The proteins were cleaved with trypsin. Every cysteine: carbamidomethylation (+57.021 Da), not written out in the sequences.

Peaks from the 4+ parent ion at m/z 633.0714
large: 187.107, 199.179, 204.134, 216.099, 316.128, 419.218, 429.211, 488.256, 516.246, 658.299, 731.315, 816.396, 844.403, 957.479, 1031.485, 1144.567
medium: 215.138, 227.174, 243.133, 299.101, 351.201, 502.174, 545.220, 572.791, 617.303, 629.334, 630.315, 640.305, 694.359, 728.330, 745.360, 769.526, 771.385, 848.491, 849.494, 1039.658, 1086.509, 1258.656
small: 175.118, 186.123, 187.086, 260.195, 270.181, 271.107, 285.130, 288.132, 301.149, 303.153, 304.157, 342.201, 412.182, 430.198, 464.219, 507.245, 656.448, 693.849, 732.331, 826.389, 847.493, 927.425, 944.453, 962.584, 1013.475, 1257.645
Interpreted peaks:
y2 +GK: 204.13
y3 +F: 351.20
y4 +H: 488.26
y5 +E: 617.30
y6 +Q: 745.36
y7 +A: 816.40
y8 +Q: 944.45
y9 +S: 1031.49
y9^2+: 516.25
y10 +L: 1144.57
y10^2+: 572.79
y11 +L: 1257.65
y11^2+: 629.33
y12^2+ +E: 693.85
b2 +SV: 187.11
b7: 731.32
b8 +L: 844.40
b9 +I: 957.48
y2-18: 186.12
y6-17: 728.33
y8-17: 927.43
y8-17^2+: 464.22
y9-18: 1013.48
y9-18^2+: 507.25
b8-18: 826.39
int LI-28: 199.18
int EL-28: 215.14
int LI: 227.17
int EL: 243.13
int WE-28: 288.13
int DGK: 301.15
int WE: 316.13
int DLI: 342.20
int IWE: 429.21
y11 M+1: 1258.66
Peptide candidates:
- SVDGKEDLIWELLSQAQEHFGK (0.99)
Precursor mass error: +0.7 ppm
Intensity explained: 69%
Cleavages seen: 15 of 21
Residues whose order the peaks leave open: S1-V2, D3-D7, G21-K22